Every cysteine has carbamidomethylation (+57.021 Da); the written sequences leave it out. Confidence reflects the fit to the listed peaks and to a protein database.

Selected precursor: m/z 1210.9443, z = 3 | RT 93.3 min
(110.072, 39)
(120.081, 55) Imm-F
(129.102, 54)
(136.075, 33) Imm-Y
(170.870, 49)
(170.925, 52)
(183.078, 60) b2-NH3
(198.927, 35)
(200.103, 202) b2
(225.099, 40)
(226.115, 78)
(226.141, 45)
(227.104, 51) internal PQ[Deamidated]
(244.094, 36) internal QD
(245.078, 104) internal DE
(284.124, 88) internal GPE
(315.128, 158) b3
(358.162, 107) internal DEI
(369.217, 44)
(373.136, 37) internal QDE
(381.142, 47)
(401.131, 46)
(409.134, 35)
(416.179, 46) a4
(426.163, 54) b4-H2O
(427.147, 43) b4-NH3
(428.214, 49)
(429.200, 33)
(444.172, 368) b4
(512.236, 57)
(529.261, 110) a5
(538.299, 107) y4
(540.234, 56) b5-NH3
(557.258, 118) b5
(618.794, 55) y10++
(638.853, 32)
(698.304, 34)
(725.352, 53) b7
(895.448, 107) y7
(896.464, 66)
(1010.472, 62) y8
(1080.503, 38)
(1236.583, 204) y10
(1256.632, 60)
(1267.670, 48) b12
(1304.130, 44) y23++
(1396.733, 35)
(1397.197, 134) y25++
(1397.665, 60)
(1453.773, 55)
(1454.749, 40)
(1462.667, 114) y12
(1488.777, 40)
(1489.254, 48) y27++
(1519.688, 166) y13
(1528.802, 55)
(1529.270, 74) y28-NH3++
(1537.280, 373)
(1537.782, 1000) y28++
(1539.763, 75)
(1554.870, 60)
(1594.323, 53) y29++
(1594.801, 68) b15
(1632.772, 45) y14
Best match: AQDEIPALSVSRPQ[Deamidated]TGLSFLGPEPEDLEDLYSR
P(correct): 80%

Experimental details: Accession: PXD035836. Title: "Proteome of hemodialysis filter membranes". Taxon: Homo sapiens. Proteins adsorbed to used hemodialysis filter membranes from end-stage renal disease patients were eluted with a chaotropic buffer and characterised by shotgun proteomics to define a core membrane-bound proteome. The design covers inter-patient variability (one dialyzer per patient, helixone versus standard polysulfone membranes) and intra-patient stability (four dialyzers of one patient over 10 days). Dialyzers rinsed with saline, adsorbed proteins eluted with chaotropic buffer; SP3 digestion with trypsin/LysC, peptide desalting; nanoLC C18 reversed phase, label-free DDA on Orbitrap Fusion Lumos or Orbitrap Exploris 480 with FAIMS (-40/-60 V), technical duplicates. Sample conditions: material: hemodialysis membrane eluate; clinical group: end stage renal disease; treatment: hemodialysis; extract: chaotropic buffer elution; time: day 5; method: Orbitrap Exploris 480 with FAIMS. The protein sample was treated with trypsin for digestion. Fragment ions were generated by HCD.